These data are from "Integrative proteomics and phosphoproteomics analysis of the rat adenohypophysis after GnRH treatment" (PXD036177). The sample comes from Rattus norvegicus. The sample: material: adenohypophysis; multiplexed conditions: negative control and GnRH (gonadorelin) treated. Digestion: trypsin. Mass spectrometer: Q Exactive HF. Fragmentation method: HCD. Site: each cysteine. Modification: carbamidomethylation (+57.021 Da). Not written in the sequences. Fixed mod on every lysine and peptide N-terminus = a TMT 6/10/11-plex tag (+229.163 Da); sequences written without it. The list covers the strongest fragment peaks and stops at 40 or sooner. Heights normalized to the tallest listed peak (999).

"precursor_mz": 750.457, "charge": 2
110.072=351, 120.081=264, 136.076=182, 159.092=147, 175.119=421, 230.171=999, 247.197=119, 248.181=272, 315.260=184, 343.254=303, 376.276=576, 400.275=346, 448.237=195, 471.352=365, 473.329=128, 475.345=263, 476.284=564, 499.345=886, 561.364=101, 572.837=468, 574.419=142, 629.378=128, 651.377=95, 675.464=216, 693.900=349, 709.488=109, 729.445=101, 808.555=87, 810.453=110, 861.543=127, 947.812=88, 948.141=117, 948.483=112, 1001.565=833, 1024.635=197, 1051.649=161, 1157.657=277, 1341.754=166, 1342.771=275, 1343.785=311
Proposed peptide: LGVPIVTDSTLR
ID confidence: secure
Runners-up: none
PTMs: only the fixed ones; Theoretical neutral mass: 1498.8922 Da; Matched intensity: 50%; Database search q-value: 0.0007; Source protein: Syntaxin-binding protein 1 (Stxbp1, P61765); Residues: 446-457; Species: Rattus norvegicus; Order not shown by the fragments: P4-I5, T7-D8, S9-L11
Interpreted peaks: 175.119 y1; 476.284 y4; 1001.565 y9; 1157.657 y11; 343.254 b1; 400.275 b2; 499.345 b3; 709.488 b5; 808.555 b6; 1024.635 b8; 315.260 a1; 471.352 a3; 230.171 tag ion